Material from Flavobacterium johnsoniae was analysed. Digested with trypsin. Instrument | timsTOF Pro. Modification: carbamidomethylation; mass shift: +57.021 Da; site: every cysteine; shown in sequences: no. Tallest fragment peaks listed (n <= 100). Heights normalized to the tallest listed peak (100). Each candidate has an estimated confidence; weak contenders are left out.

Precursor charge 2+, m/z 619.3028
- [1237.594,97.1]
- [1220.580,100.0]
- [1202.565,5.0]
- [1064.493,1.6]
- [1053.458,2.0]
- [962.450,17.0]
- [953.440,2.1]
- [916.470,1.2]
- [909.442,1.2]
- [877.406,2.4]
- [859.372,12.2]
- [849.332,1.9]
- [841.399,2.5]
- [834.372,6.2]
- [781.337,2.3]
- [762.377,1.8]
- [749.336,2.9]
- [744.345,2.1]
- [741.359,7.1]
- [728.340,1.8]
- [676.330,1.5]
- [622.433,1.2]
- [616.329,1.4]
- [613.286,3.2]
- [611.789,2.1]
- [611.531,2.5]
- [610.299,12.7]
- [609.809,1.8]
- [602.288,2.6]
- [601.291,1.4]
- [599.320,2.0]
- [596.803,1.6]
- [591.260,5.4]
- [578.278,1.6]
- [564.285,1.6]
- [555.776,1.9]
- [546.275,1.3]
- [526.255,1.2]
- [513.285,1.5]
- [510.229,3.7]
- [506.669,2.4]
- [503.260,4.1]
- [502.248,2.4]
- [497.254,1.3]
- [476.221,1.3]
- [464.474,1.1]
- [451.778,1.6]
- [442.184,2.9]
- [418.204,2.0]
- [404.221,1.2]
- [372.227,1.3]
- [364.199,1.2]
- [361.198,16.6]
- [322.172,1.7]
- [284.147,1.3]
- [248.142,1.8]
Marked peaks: a2 (248.142), y2 (361.198), y3 (476.221), y8-H2O++ (546.275), y4 (591.260), parent-H2O++ (610.299), b6 (762.377), y6 (834.372), b7 (877.406), parent (1237.594)
Peptide: QFKDKDDWR
Confidence in the match: confident
Precursor mass error: +1.9 ppm
Explained intensity: 40%
Backbone bonds with an ion: 4 of 8
Neutral mass: 1236.591 Da
Order taken from the database: Q1-K3, D4-K5, W8-R9